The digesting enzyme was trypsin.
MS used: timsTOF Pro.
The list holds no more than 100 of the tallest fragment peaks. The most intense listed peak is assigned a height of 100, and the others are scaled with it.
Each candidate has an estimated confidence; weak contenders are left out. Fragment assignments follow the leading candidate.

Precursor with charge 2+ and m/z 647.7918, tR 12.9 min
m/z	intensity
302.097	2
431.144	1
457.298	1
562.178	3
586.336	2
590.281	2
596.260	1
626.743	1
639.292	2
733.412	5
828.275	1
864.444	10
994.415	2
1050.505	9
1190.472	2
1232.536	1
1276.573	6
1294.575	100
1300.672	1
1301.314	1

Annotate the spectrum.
{"1294.575": "parent", "864.444": "y7", "1050.505": "y9", "733.412": "y6", "562.178": "b5", "586.336": "y5", "302.097": "b3", "639.292": "parent-17(2+)", "994.415": "b8", "590.281": "y10(2+)", "431.144": "b4", "457.298": "y4"}

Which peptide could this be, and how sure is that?
* DEGEMFERPGK	0.99

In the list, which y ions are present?
y4, y5, y6, y7, y9 and y10.

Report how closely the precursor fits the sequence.
The theoretical m/z is 647.7903, which gives an error of +2.4 ppm.

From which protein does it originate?
Cytochrome c1 (AM587_10009228, A0A0W8CW94), residues 134 to 144 (shared; other genes: 3).